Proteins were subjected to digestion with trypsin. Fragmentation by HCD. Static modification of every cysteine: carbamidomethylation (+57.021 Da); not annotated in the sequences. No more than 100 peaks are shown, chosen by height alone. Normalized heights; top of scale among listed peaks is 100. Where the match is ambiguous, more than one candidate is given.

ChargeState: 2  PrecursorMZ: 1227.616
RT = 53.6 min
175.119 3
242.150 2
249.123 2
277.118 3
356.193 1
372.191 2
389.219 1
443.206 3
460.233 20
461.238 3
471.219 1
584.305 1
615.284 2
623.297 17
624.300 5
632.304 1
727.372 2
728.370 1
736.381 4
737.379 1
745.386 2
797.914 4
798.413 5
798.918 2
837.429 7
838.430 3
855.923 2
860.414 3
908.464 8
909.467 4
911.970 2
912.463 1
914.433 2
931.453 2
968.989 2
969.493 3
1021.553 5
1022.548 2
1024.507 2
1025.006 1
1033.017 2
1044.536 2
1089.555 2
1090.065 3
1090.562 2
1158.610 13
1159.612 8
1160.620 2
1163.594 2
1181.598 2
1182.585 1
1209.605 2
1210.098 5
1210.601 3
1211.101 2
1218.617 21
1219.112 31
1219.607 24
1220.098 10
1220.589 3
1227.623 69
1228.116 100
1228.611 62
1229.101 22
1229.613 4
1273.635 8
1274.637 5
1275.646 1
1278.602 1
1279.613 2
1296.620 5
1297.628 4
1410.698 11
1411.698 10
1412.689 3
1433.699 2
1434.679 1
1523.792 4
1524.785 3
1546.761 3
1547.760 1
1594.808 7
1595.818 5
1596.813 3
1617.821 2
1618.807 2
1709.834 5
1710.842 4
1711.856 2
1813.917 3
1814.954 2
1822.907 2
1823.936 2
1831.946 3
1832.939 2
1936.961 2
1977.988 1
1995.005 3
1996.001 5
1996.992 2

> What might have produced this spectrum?
EFLQNLDALHDHLATIYPGMR - 0.99

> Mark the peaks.
175.119 -> y1+, 242.150 -> int. LQ, 249.123 -> a2+, 277.118 -> b2+, 356.193 -> int. LQN, 372.191 -> b3-H2O+, 389.219 -> int. FLQ, 443.206 -> y4-NH3+, 460.233 -> y4+, 461.238 -> y4+ M+1, 471.219 -> int. QNLD, 615.284 -> b5-NH3+, 623.297 -> y5+, 624.300 -> y5+ M+1, 632.304 -> b5+, 727.372 -> b6-H2O+, 728.370 -> b6-H2O+ M+1, 736.381 -> y6+, 737.379 -> y6+ M+1, 745.386 -> b6+, 797.914 -> y14++, 798.413 -> y14++ M+1, 798.918 -> y14++ M+2, 837.429 -> y7+, 838.430 -> y7+ M+1, 860.414 -> b7+, 908.464 -> y8+, 909.467 -> y8+ M+1, 911.970 -> y16++, 914.433 -> b8-NH3+, 931.453 -> b8+, 968.989 -> y17++, 969.493 -> y17++ M+1, 1021.553 -> y9+, 1022.548 -> y9+ M+1, 1024.507 -> y18-NH3++, 1025.006 -> y18-NH3++ M+1, 1033.017 -> y18++, 1044.536 -> b9+, 1089.555 -> y19++, 1090.065 -> y19++ M+1, 1090.562 -> y19++ M+2, 1158.610 -> y10+, 1159.612 -> y10+ M+1, 1160.620 -> y10+ M+2, 1163.594 -> b10-H2O+, 1181.598 -> b10+, 1218.617 -> precursor-H2O++, 1219.112 -> precursor-H2O++ M+1, 1219.607 -> precursor-H2O++ M+2, 1227.623 -> precursor++, 1228.116 -> precursor++ M+1, 1228.611 -> precursor++ M+2, 1273.635 -> y11+, 1274.637 -> y11+ M+1, 1275.646 -> y11+ M+2, 1278.602 -> b11-H2O+, 1279.613 -> b11-NH3+, 1296.620 -> b11+, 1297.628 -> b11+ M+1, 1410.698 -> y12+, 1411.698 -> y12+ M+1, 1433.699 -> b12+, 1523.792 -> y13+, 1524.785 -> y13+ M+1, 1546.761 -> b13+, 1547.760 -> b13+ M+1, 1594.808 -> y14+, 1595.818 -> y14+ M+1, 1596.813 -> y14+ M+2, 1617.821 -> b14+, 1709.834 -> y15+, 1710.842 -> y15+ M+1, 1711.856 -> y15+ M+2, 1813.917 -> b16-H2O+, 1822.907 -> y16+, 1831.946 -> b16+, 1832.939 -> b16+ M+1, 1936.961 -> y17+, 1995.005 -> b17+, 1996.001 -> b17+ M+1, 1996.992 -> b17+ M+2

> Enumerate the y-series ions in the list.
y1, y4, y5, y6, y7, y8, y9, y10, y11, y12, y13, y14, y15, y16, y17, y18 and y19.

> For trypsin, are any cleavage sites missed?
None were missed.

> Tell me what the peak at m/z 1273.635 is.
The peak at m/z 1273.635 is assigned to y11+, which represents the last 11 residues (DHLATIYPGMR), charge 1+.

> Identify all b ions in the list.
b2, b5, b6, b7, b8, b9, b10, b11, b12, b13, b14, b16 and b17.